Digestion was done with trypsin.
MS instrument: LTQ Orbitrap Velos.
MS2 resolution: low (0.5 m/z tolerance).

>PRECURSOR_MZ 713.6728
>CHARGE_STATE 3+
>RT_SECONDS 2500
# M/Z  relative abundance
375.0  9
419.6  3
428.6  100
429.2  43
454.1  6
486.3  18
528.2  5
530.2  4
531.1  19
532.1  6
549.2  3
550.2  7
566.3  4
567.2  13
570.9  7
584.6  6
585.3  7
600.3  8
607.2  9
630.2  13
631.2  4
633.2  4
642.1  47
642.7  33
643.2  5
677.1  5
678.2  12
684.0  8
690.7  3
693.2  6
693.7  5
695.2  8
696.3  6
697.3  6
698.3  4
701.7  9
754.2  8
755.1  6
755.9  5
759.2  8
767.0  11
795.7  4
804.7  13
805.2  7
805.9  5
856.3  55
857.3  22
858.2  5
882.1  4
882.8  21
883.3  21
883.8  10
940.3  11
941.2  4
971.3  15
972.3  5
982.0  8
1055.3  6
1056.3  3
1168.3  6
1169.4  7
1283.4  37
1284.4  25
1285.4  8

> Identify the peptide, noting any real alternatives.
DKFSEFWDLDPEVRPTSA
Probability: 99%
Lower-ranked matches: nothing close

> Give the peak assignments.
375.0 is y4, 531.1 is y5 +R, 630.2 is y6 +V, 759.2 is y7 +E, 856.3 is y8 +P, 428.6 is y8++, 971.3 is y9 +D, 486.3 is y9++, 600.3 is y11++ +DL, 693.2 is y12++ +W, 767.0 is y13++ +F, 607.2 is b5, 754.2 is b6 +F, 940.3 is b7 +W, 1055.3 is b8 +D, 528.2 is b8++, 1168.3 is b9 +L, 584.6 is b9++, 1283.4 is b10 +D, 642.1 is b10++, 690.7 is b11++ +P, 804.7 is b13++ +EV, 883.3 is b14++ +R, 982.0 is b16++ +PT, 532.1 is y5 M+1, 631.2 is y6 M+1, 857.3 is y8 M+1, 941.2 is b7 M+1, 972.3 is y9 M+1, 1056.3 is b8 M+1, 1284.4 is b10 M+1